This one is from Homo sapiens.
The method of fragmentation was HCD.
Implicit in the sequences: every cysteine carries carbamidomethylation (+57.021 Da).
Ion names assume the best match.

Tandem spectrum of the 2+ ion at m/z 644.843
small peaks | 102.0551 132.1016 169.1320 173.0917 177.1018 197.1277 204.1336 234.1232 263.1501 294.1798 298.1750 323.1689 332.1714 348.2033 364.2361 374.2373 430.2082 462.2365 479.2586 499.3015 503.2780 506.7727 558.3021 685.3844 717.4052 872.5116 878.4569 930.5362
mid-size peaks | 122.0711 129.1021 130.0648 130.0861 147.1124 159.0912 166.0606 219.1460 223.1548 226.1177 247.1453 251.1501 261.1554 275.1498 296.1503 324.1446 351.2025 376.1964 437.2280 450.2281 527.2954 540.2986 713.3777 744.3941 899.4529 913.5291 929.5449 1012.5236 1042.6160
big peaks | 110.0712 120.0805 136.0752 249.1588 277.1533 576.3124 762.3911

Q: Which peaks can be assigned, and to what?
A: {"147.1124": "y1", "294.1798": "y2", "351.2025": "y3", "479.2586": "y4", "576.3124": "y5", "762.3911": "y6", "899.4529": "y7", "450.2281": "y7++", "1012.5236": "y8", "506.7727": "y8++", "277.1533": "b2", "527.2954": "b4", "713.3777": "b5", "129.1021": "y1-H2O", "130.0861": "y1-NH3", "462.2365": "y4-NH3", "249.1588": "a2", "499.3015": "a4", "685.3844": "a5", "223.1548": "int(IH-CO)", "226.1177": "int(PQ)", "251.1501": "int(IH)", "296.1503": "int(HW-CO)", "324.1446": "int(HW)", "364.2361": "int(LIH)", "430.2082": "int(PQGF)", "437.2280": "int(IHW)", "110.0712": "immonium H", "120.0805": "immonium F", "136.0752": "immonium Y", "159.0912": "immonium W"}

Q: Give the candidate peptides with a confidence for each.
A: YLIHWPQGFK
Match probability: 99%
Other candidates: nothing close

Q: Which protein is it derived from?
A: Aldo-keto reductase family 1 member B10 (AKR1B10, O60218), residues 108 to 117 (shared; other genes: 1).